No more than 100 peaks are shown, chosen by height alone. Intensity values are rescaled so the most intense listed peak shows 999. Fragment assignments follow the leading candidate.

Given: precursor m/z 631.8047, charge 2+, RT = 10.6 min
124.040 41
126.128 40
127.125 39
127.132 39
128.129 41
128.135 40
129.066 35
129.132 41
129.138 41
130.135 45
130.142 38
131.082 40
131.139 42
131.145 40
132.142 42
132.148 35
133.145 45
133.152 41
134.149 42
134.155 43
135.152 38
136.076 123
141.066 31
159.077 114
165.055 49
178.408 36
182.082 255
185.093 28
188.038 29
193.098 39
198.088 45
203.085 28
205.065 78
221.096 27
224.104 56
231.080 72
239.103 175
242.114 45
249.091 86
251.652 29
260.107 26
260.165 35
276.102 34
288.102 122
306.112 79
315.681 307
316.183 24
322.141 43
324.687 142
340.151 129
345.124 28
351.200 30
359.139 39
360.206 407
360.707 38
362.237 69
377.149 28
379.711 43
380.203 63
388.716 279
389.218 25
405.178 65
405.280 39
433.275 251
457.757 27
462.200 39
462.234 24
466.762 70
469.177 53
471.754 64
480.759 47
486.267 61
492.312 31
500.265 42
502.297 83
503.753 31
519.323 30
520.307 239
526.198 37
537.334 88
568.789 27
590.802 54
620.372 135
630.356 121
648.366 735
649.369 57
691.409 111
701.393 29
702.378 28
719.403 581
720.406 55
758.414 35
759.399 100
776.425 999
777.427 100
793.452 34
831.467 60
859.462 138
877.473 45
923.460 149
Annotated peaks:
y1+ +Y: 182.082
y2+ +G: 239.103
y3+ +T: 340.151
b1+ +(tmtpro)-G: 362.237
b2+ +A: 433.275
b3+ +S: 520.307
b4+ +Q: 648.366
b5+ +A: 719.403
b6+ +G: 776.425
b7+ +M(ox): 923.460
y3-H2O+: 322.141
y4-H2O+: 469.177
y5-H2O+: 526.198
b3-H2O+: 502.297
b5-H2O+: 701.393
b5-NH3+: 702.378
b6-H2O+: 758.414
b6-NH3+: 759.399
b7-CH4SO+: 859.462
a2+: 405.280
a3+: 492.312
a4+: 620.372
a5+: 691.409
AG internal: 129.066
AS-CO internal: 131.082
AS-H2O internal: 141.066
AS internal: 159.077
GM(ox) internal: 205.065
M(ox)T-CO internal: 221.096
M(ox)T-H2O internal: 231.080
M(ox)T internal: 249.091
AGM(ox) internal: 276.102
GM(ox)T-H2O internal: 288.102
GM(ox)T internal: 306.112
AGM(ox)T internal: 377.149
immonium Y: 136.076
tag reporter: 126.128
tag reporter: 127.125
tag reporter: 127.132
tag reporter: 128.129
tag reporter: 128.135
tag reporter: 129.132
tag reporter: 129.138
tag reporter: 130.135
tag reporter: 130.142
tag reporter: 131.139
tag reporter: 131.145
tag reporter: 132.142
tag reporter: 132.148
tag reporter: 133.145
tag reporter: 133.152
tag reporter: 134.149
tag reporter: 134.155
tag reporter: 135.152
b4+ M+1: 649.369
b5+ M+1: 720.406
b6+ M+1: 777.427
Possible sequences:
1) (tmtpro)-GASQAGM(ox)TGY: 0.99
Modifications: a TMTpro tag on the N-terminus and oxidation on M7 | Calculated monoisotopic mass: 1261.5933 Da | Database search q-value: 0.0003 | Precursor neutral mass: 1261.595 Da

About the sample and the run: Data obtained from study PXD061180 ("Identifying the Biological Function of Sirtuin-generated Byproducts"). Organism(s): Homo sapiens. Recorded for this sample: strain: HCT116; material: cell lysate; extract: soluble fraction after 48-58 °C heat gradient; multiplexed treatments: water control, O-acetyl-ADP-ribose, ADP-ribose, nicotinamide, NAD, AMP (1 mM each). Proteins were proteolysed with trypsin. Recorded with HCD fragmentation (instrument: Orbitrap Fusion Lumos).